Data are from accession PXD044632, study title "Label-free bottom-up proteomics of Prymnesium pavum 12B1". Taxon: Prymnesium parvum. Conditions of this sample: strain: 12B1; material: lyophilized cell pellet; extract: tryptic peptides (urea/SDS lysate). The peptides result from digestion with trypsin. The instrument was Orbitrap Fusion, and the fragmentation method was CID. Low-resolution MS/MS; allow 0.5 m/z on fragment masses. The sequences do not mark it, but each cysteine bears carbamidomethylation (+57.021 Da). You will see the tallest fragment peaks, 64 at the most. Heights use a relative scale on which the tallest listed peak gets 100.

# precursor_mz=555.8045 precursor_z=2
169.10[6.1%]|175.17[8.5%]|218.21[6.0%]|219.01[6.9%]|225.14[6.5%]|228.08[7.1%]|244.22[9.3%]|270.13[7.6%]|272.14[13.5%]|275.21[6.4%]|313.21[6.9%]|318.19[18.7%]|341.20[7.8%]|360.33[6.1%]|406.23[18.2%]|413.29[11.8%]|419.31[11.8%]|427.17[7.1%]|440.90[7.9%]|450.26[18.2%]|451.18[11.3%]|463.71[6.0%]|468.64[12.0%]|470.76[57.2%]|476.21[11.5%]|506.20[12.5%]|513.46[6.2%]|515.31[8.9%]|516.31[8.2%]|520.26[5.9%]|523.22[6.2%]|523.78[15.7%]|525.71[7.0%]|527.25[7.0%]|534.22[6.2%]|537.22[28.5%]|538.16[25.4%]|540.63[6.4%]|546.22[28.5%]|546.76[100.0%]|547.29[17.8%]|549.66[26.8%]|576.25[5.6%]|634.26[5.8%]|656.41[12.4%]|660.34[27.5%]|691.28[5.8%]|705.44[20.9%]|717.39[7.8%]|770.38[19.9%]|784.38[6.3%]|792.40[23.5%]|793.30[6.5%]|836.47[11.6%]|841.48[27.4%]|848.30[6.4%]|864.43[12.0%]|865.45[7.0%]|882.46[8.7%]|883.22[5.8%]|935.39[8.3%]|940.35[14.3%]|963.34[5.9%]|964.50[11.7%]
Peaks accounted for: y2 +QK 275.21, y3 +M 406.23, y5 +HL 656.41, y6 +N 770.38, y7 +A 841.48, y8 2+ +V 470.76, y9 2+ +A 506.20, b3 +VAV 270.13, b4 +A 341.20, b7 +NHL 705.44, b8 +M 836.47, b9 +Q 964.50, a4 313.21, prec-H2O 2+ 546.76
Call: VAVANHLMQK - 0.99
Modifications: none; Elemental formula: C48H83N15O13S; Share of listed intensity explained: 37%; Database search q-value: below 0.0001